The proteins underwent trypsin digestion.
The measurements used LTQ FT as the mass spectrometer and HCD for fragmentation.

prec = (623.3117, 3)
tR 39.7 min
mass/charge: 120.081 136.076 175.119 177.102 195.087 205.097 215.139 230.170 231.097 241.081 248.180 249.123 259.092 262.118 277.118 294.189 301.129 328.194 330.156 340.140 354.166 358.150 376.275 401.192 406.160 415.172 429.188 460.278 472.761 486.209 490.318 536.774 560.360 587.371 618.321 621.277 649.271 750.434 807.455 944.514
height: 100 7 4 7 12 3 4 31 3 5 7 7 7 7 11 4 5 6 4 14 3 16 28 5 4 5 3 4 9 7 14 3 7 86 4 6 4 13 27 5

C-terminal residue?
K, that is, lysine.

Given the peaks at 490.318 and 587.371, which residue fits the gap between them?
The separation is 97.053, consistent with proline (P) at residue mass 97.053.

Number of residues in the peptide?
The peptide is 15 residues long.

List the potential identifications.
GGFEEIAGYHGYPNK[+229.1629]
Probability correct: 99%

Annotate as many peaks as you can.
| m/z | ion |
|---|---|
| 376.275 | y1 |
| 490.318 | y2 |
| 587.371 | y3 |
| 294.189 | y3^2 |
| 750.434 | y4 |
| 807.455 | y5 |
| 944.514 | y6 |
| 472.761 | y6^2 |
| 618.321 | y9^2 |
| 262.118 | b3 |
| 177.102 | int(GF-CO) |
| 195.087 | int(HG) |
| 205.097 | int(GF) |
| 231.097 | int(EE-CO) |
| 241.081 | int(EE-H2O) |
| 249.123 | int(FE-CO) |
| 259.092 | int(EE) |
| 277.118 | int(FE) |
| 301.129 | int(YH) |
| 358.150 | int(GYH) |
| 406.160 | int(FEE) |
| 415.172 | int(GYHG) |
| 429.188 | int(AGYH) |
| 120.081 | immonium F |
| 136.076 | immonium Y |
| 230.170 | intact tag |

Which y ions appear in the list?
y1, y2, y3, y4, y5, y6 and y9.